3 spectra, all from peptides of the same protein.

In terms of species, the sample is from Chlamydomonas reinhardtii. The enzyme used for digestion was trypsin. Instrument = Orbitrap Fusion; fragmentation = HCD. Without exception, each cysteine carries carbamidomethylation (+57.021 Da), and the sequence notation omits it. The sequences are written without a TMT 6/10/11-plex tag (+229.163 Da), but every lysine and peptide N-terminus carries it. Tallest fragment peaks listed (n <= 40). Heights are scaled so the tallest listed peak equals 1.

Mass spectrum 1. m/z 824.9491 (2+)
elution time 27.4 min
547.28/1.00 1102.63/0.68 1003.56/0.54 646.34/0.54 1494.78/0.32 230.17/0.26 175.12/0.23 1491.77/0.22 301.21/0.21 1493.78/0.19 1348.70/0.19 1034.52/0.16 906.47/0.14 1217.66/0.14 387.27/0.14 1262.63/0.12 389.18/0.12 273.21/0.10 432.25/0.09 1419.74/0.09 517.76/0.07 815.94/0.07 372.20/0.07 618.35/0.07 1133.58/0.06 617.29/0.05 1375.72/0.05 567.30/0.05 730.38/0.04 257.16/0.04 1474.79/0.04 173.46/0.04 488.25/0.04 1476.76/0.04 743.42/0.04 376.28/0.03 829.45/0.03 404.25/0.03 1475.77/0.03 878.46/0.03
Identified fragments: 175.12 (y1), 387.27 (y3), 1003.56 (y8), 1102.63 (y9), 1217.66 (y10), 1348.70 (y11), 301.21 (b1), 432.25 (b2), 547.28 (b3), 646.34 (b4), 906.47 (b6), 1034.52 (b7), 1133.58 (b8), 1262.63 (b9), 1375.72 (b10), 1474.79 (b11), 257.16 (y2-NH3), 273.21 (a1), 404.25 (a2), 618.35 (a4), 878.46 (a6), 815.94 (precursor-H2O++), 389.18 (int. PYQ), 488.25 (int. VPYQ), 617.29 (int. PYQVE), 730.38 (int. PYQVEL), 230.17 (whole tag)
Peptide call: AMDVPYQVELVR
Confidence: confident
Other contenders: -

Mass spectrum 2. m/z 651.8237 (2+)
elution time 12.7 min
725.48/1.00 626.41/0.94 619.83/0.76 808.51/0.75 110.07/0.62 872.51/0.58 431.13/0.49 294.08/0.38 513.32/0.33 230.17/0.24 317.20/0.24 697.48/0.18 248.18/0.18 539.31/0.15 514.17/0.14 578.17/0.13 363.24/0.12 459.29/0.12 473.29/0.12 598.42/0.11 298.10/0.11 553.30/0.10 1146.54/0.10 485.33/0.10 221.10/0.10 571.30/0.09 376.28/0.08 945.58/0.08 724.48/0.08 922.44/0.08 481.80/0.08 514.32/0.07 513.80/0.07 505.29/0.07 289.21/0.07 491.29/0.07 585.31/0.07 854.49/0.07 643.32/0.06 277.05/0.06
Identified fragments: 294.08 (y2), 431.13 (y3), 578.17 (y4), 317.20 (b1), 513.32 (b3), 626.41 (b4), 725.48 (b5), 872.51 (b6), 505.29 (b7++), 585.31 (b8++), 514.17 (y4-CH4SO), 808.51 (b6-CH4SO), 945.58 (b7-CH4SO), 289.21 (a1), 485.33 (a3), 598.42 (a4), 697.48 (a5), 619.83 (precursor-CH4SO++), 298.10 (int. HC), 110.07 (imm(H)), 230.17 (whole tag)
Peptide call: SPVLVM(ox)HCD
Confidence: confident
Other contenders: -

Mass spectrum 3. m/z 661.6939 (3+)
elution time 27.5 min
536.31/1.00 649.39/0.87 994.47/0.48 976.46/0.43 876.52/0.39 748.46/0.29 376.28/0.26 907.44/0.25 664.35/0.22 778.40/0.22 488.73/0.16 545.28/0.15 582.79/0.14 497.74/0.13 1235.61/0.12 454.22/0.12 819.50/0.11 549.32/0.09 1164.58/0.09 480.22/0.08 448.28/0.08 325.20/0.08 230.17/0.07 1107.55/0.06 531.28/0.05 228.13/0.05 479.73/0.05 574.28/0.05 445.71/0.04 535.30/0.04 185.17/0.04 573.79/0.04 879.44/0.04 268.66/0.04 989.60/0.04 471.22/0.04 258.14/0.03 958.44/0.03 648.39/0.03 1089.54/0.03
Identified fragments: 376.28 (y1), 536.31 (y2), 268.66 (y2++), 649.39 (y3), 325.20 (y3++), 748.46 (y4), 819.50 (y5), 876.52 (y6), 989.60 (y7), 448.28 (b2), 549.32 (b3), 664.35 (b4), 778.40 (b5), 907.44 (b6), 994.47 (b7), 1107.55 (b8), 1164.58 (b9), 1235.61 (b10), 976.46 (b7-H2O), 1089.54 (b8-H2O), 879.44 (a6), 228.13 (int. GAV), 258.14 (int. SIG), 230.17 (whole tag)
Peptide call: FATDNESIGAVICK
Confidence: confident
Other contenders: -

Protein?
UspA domain-containing protein (CHLRE_12g542350v5, A8IXZ2).

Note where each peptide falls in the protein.
AMDVPYQVELVR (89-100), FATDNESIGAVICK (101-114), SPVLVMHCD (152-160).

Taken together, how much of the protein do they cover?
35/160 residues (22%).